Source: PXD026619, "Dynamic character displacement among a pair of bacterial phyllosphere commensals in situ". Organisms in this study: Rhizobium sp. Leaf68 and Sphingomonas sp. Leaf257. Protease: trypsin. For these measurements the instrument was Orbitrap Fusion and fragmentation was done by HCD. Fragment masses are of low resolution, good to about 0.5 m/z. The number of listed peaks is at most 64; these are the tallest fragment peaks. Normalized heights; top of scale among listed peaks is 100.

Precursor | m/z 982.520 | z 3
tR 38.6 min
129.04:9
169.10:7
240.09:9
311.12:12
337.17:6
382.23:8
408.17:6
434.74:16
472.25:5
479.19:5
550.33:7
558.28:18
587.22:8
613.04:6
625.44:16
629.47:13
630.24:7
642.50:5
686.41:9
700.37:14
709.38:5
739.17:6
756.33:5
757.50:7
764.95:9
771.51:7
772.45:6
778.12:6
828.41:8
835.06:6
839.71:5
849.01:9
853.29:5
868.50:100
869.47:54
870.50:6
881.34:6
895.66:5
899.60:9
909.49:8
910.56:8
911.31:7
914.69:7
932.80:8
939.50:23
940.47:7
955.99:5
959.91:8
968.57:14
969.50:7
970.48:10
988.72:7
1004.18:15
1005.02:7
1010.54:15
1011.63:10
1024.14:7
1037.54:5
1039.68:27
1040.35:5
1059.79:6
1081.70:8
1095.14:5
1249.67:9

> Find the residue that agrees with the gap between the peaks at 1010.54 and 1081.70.
Gap 71.16: alanine (A), residue mass 71.04.

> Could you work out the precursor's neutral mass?
2944.538 Da, where the mass equals 3 times (m/z − 1.00728).

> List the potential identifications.
ITKEDVAAAAANKSSAPAPAAAAPAAAPAGSAR
Posterior probability: 0.99

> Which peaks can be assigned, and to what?
- 434.74: y10 2+
- 472.25: b4
- 558.28: y6
- 587.22: b5
- 625.44: y15 2+
- 629.47: y7
- 642.50: b13 2+
- 686.41: b6
- 700.37: y8
- 709.38: y17 2+
- 757.50: b7
- 764.95: b16 2+
- 771.51: y9
- 828.41: b8
- 849.01: b18 2+
- 868.50: y10
- 869.47: y10 isotope
- 899.60: b9
- 939.50: y11
- 940.47: y11 isotope
- 959.91: b21-H2O 2+ or b21-NH3 2+
- 968.57: b21 2+
- 970.48: b10
- 988.72: y23 2+
- 1004.18: b22 2+
- 1010.54: y12
- 1011.63: y12 isotope
- 1024.14: y24 2+
- 1039.68: b23 2+
- 1059.79: y25 2+
- 1081.70: y13
- 1095.14: y26 2+
- 1249.67: y15

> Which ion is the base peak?
m/z 868.50 is identified as y10, representing the last 10 residues (PAAAPAGSAR), charge 1+.

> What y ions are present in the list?
y6, y7, y8, y9, y10, y11, y12, y13, y15, y17, y23, y24, y25 and y26.

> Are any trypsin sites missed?
2, on the C-terminal side of K3 and K13.

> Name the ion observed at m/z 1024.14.
That's y24 2+ at m/z 1024.14, in other words the last 24 residues (AANKSSAPAPAAAAPAAAPAGSAR), charge 2+.